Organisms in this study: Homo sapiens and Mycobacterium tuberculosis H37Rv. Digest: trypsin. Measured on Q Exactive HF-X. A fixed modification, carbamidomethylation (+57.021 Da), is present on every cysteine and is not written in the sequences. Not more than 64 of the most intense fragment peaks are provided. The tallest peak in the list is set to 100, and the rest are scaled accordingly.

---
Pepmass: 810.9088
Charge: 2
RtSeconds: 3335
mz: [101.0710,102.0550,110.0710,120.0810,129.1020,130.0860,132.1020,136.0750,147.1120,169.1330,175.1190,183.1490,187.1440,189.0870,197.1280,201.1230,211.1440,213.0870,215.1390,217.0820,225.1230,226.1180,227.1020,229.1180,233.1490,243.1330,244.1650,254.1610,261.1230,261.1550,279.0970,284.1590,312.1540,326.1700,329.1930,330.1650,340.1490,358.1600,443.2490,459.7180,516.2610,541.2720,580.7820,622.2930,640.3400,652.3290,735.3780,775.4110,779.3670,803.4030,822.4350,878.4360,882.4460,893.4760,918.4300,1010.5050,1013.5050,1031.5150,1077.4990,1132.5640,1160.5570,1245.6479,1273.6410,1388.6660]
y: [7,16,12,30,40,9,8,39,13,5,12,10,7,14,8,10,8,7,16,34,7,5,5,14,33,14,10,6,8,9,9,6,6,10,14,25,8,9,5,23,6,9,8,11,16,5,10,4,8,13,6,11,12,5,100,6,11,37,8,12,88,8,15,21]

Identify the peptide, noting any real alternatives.
RPTGEVYDIEIDTL 99%

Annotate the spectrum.
132.1020  y1 +L
233.1490  y2 +T
254.1610  b2 +RP
541.2720  b5 +TGE
640.3400  b6 +V
803.4030  b7 +Y
918.4300  b8 +D
459.7180  b8²⁺
1031.5150  b9 +I
516.2610  b9²⁺
1160.5570  b10 +E
580.7820  b10²⁺
1273.6410  b11 +I
1388.6660  b12 +D
215.1390  y2-H2O
330.1650  y3-H2O
443.2490  y4-H2O
1013.5050  b9-H2O
775.4110  a7
1132.5640  a10
1245.6479  a11
189.0870  int(DT-CO)
201.1230  int(EV-CO)
217.0820  int(DT)
225.1230  int(IE-H2O)
229.1180  int(EV)
243.1330  int(IE)
279.0970  int(YD)
340.1490  int(DIE-H2O)
358.1600  int(DIE)
102.0550  imm. E
136.0750  imm. Y

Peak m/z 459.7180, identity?
The signal at m/z 459.7180 is annotated b8²⁺: the first 8 residues (RPTGEVYD), charge 2+.

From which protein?
Alpha-2-HS-glycoprotein (AHSG, P12763, Bos taurus), residues 72 to 85.

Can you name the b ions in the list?
b2, b5, b6, b7, b8, b9, b10, b11 and b12.